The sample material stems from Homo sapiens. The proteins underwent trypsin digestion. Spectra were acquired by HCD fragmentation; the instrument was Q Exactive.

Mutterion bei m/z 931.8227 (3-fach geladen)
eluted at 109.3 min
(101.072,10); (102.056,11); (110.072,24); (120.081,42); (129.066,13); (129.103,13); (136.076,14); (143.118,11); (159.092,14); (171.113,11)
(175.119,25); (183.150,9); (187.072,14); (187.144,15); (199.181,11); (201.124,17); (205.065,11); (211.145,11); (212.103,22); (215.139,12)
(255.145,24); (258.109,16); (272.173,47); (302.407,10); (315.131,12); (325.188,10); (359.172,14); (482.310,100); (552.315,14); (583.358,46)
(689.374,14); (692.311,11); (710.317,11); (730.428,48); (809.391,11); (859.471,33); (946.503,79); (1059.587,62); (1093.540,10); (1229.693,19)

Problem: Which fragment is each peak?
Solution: {"imm(Q)": 101.072, "imm(E)": 102.056, "imm(F)": 120.081, "internal-GA": 129.066, "internal-LG-CO": 143.118, "internal-LG": 171.113, "y1": 175.119, "internal-PL-CO": 183.150, "internal-EG": 187.072, "internal-TL-CO": 187.144, "internal-VT": 201.124, "b2": 205.065, "internal-PL": 211.145, "internal-TL": 215.139, "y2-NH3": 255.145, "internal-GAE": 258.109, "y2": 272.173, "internal-GAEG": 315.131, "y4": 482.310, "y5": 583.358, "b7-H2O": 692.311, "b7": 710.317, "y6": 730.428, "b8": 809.391, "y7": 859.471, "y8": 946.503, "y9": 1059.587, "b11": 1093.540, "y11": 1229.693}

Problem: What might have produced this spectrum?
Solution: GM[Oxidation]GSTFIVQGVTLGAEGIISEFTPLPR (confidence 99%)

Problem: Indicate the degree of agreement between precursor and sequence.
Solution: The theoretical m/z is 931.8212, which gives an error of +1.6 ppm.